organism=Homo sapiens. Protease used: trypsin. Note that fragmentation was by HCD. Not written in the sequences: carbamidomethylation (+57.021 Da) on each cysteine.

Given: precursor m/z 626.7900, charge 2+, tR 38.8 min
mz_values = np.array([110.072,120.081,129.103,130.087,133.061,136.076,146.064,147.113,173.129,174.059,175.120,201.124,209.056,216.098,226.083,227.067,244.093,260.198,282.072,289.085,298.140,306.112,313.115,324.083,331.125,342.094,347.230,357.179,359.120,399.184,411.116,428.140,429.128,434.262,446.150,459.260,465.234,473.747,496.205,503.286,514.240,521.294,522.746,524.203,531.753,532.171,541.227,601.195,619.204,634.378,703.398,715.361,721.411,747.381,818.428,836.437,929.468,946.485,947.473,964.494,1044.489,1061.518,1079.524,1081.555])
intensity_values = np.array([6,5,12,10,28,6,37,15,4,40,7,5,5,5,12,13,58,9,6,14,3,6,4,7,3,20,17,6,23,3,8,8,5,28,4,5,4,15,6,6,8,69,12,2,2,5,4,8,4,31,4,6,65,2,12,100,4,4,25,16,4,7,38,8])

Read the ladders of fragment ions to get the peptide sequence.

The precursor at m/z 626.7900 with charge 2+ has a neutral mass of 1251.565 Da.

y series read C-terminus first; origin at water plus a proton (19.018):
y1 147.113: +128.095 = K
y2 260.198: +113.085 = L/I
y3 347.230: +87.032 = S
y4 434.262: +87.032 = S
y5 521.294: +87.032 = S
y6 634.378: +113.084 = L/I
y7 721.411: +87.033 = S
y8 836.437: +115.026 = D
y9 964.494: +128.057 = Q
y10 1079.524: +115.030 = D
From the last y ion up to MH+: 173.05 = M with the terminal +42.01

Series: b; read from: N-terminus; start: a proton (1.007):
b1 174.059: +173.052 = M with the terminal +42.01
b2 289.085: +115.026 = D
b4 532.171: +243.086 = tentatively D + Q, or E + N, or G + W, order unknown
b5 619.204: +87.033 = S

Peptide matched to the spectrum: [Acetyl]-MDQDSLSSSLK, computed mass 1251.565 Da. Caveat: nothing in these steps tells L from I.

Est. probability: 99%
Fragment assignments: 129.10 y1-H2O; 130.09 y1-NH3; 146.06 a1; 147.11 y1; 173.13 internal SL-CO; 174.06 b1; 201.12 internal SL; 216.10 internal DQ-CO; 244.09 internal DQ; 260.20 y2; 289.09 b2; 313.12 internal QDS-H2O; 331.13 internal QDS; 347.23 y3; 359.12 internal DQD; 434.26 y4; 446.15 internal DQDS; 473.75 y9-H2O++; 503.29 y5-H2O; 521.29 y5; 531.75 y10-NH3++; 532.17 b4; 601.20 b5-H2O; 619.20 b5; 634.38 y6; 703.40 y7-H2O; 721.41 y7; 818.43 y8-H2O; 836.44 y8; 946.49 y9-H2O; 947.47 y9-NH3; 964.49 y9; 1061.52 y10-H2O; 1079.52 y10